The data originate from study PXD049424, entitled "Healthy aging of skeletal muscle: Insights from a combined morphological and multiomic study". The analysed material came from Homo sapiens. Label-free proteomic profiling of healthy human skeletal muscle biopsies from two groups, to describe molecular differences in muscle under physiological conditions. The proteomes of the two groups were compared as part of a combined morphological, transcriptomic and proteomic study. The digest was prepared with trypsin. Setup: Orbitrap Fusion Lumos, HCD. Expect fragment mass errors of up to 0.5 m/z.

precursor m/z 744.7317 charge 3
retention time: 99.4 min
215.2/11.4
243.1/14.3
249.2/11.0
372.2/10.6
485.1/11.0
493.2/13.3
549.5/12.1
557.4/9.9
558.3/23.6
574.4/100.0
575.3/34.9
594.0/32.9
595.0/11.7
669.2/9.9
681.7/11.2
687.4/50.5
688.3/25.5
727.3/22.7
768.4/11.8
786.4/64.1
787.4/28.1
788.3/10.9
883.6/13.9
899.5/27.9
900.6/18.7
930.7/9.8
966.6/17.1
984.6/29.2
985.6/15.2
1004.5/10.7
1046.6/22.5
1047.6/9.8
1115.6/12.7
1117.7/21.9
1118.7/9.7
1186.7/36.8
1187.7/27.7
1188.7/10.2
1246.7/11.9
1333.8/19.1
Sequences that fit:
1) (+27.99)-KGQVDLVDTMAFLVIPNSTR - 60%
2) anything else - 40%
Precursor neutral mass: 2231.173 Da
Ions assigned:
493.2: b9++
549.5: b10-H2O++
557.4: y5-NH3
558.3: b10++
574.4: y5
575.3: y5 isotope
594.0: b11++
687.4: y6
688.3: y6 isotope
768.4: b7
786.4: y7
787.4: y7 isotope
883.6: b8
899.5: y8
900.6: y8 isotope
966.6: b9-H2O
984.6: b9
985.6: b9 isotope
1046.6: y9
1047.6: y9 isotope
1115.6: b10
1117.7: y10
1118.7: y10 isotope
1186.7: b11
1187.7: b11 isotope
1333.8: b12